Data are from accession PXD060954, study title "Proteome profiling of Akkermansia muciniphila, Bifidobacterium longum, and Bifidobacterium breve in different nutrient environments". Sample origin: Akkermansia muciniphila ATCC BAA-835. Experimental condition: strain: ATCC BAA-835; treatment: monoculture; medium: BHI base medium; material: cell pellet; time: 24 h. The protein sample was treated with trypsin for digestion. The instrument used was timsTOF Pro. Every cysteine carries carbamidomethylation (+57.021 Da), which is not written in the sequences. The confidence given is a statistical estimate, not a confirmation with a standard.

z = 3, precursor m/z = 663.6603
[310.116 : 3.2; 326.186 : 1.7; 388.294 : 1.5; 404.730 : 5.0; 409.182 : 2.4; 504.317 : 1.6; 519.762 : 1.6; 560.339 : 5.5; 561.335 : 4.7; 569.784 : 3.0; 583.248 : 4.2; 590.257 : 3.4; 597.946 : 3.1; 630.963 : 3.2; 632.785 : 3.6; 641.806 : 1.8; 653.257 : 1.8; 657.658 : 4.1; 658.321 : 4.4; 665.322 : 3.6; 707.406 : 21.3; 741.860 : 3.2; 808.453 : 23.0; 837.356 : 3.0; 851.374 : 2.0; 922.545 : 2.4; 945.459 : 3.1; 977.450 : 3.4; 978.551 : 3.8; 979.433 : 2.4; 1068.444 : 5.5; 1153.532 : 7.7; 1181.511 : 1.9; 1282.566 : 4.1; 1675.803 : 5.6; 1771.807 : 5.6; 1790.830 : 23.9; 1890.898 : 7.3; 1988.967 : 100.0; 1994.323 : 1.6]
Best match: VVDGHLDDCGLTFGDLKK
Chance of being right: 99%
Explained intensity: 77%
Cleavages seen: 10 of 17
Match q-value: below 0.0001
Taxon: Akkermansia muciniphila
Residues the ladder does not order: G4-D8, G14-D15, L16-K18
Ions assigned: [(310.116, "int. DGH"), (388.294, "y3"), (404.730, "y7++"), (409.182, "int. VDGH"), (560.339, "y5"), (632.785, "b12-H2O++"), (657.658, "precursor-H2O+++"), (707.406, "y6"), (808.453, "y7"), (851.374, "b8"), (945.459, "y17++"), (978.551, "y9"), (1068.444, "b10"), (1153.532, "a11"), (1181.511, "b11"), (1282.566, "b12"), (1675.803, "y15"), (1790.830, "y16"), (1988.967, "precursor")]